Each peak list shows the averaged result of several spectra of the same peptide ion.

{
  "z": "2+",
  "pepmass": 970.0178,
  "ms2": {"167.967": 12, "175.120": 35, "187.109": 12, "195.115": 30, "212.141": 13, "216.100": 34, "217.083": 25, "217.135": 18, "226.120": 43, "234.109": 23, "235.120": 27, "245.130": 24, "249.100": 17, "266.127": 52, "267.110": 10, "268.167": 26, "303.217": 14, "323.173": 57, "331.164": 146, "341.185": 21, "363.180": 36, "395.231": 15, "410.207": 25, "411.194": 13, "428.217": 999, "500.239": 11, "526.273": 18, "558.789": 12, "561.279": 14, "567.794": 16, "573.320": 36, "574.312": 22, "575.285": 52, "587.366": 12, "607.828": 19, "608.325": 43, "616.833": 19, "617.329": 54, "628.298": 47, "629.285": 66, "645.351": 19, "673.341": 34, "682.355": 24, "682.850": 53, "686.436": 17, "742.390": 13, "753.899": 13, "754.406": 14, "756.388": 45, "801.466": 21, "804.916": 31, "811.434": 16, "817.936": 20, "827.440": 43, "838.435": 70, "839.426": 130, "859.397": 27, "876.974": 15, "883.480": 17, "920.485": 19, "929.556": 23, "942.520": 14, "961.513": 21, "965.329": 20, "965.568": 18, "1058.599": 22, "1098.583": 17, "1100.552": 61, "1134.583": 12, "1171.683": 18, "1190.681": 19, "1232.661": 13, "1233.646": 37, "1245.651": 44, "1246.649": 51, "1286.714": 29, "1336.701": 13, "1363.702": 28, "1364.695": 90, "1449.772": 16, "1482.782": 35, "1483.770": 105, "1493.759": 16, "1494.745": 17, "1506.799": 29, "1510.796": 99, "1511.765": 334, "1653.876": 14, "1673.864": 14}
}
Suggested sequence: VSVFGYDLEKDVVNAKR (0.90)
Protein match: Uncharacterized ABC transporter ATP-binding protein YadG (yadG, P36879) | Location: 62-78 | Species: Escherichia coli | Order not shown by the fragments: V13-A15
Assignments: {"827.440": "y14²⁺", "175.120": "y1", "1286.714": "y11", "1506.799": "y13", "268.167": "b3-H2O", "929.556": "y8", "1058.599": "y9", "961.513": "precursor-NH3²⁺", "801.466": "y7", "920.485": "y16²⁺", "1171.683": "y10", "686.436": "y6", "1449.772": "y12", "876.974": "y15²⁺", "754.406": "y13²⁺ 13C", "303.217": "y2", "1653.876": "y14", "561.279": "b10-NH3²⁺", "753.899": "y13²⁺", "187.109": "b2", "587.366": "y5"}

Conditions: The sample was taken from Escherichia coli. The experiment used HCD for fragmentation.